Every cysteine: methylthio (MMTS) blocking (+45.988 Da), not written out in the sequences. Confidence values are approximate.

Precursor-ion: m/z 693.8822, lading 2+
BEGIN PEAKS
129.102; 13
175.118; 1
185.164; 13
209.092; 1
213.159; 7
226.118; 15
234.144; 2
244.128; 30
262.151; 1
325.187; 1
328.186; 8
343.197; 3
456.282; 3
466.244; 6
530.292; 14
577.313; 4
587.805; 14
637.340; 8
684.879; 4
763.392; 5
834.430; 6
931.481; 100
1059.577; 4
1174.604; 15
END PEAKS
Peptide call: LVDKPAWMALSR, 0.50; IVDKPAWMALSR, 0.50
Measured neutral mass: 1385.750 Da
Matched peaks (top candidate):
- 175.118: y1
- 185.164: a2
- 213.159: b2
- 244.128: DK internal
- 262.151: y2
- 328.186: b3
- 343.197: VDK internal
- 456.282: b4
- 466.244: y8^2+
- 530.292: y9^2+
- 577.313: y5
- 587.805: y10^2+
- 637.340: y11^2+
- 684.879: parent-H2O^2+
- 763.392: y6
- 834.430: y7
- 931.481: y8
- 1059.577: y9
- 1174.604: y10

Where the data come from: The enzyme used for digestion was trypsin. Which instrument? LTQ Orbitrap Elite.